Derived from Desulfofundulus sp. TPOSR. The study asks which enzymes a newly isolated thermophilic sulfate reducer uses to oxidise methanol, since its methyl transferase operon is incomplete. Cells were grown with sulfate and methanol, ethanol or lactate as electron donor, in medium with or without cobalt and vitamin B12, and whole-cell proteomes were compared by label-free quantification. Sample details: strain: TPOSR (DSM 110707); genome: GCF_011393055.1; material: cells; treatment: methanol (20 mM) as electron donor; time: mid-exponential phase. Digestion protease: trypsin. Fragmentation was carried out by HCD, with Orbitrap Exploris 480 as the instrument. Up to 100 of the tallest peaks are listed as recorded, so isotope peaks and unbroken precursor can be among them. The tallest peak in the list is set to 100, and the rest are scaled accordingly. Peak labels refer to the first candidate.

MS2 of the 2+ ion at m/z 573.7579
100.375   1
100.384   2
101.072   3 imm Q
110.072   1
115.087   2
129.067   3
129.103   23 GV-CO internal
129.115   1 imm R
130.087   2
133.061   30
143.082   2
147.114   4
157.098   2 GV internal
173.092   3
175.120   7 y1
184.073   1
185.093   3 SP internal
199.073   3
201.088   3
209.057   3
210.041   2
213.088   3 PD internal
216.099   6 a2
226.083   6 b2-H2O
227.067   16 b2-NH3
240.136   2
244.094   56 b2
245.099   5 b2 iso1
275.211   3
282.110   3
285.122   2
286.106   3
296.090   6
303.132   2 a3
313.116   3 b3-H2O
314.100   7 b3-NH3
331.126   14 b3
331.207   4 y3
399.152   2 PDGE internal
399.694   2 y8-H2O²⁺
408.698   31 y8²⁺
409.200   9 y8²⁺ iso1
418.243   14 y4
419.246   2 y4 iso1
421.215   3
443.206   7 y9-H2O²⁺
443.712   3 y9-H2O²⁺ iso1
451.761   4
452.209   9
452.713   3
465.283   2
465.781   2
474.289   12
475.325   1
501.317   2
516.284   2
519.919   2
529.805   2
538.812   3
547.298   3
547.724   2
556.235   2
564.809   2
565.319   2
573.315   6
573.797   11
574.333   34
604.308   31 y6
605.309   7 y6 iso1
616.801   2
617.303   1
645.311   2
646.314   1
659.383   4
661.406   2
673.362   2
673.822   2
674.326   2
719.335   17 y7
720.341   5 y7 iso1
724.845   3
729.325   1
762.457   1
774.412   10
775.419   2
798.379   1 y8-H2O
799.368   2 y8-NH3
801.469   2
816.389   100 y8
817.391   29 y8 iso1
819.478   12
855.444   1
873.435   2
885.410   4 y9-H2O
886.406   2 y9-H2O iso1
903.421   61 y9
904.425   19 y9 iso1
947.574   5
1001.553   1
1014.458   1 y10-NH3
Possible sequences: {"DQSPDGESGVR": 0.99}
Molecular formula: C44H71N15O21; Mass error: +5.5 ppm; Share of listed intensity explained: 67%; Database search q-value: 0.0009; Observed mass: 1145.501 Da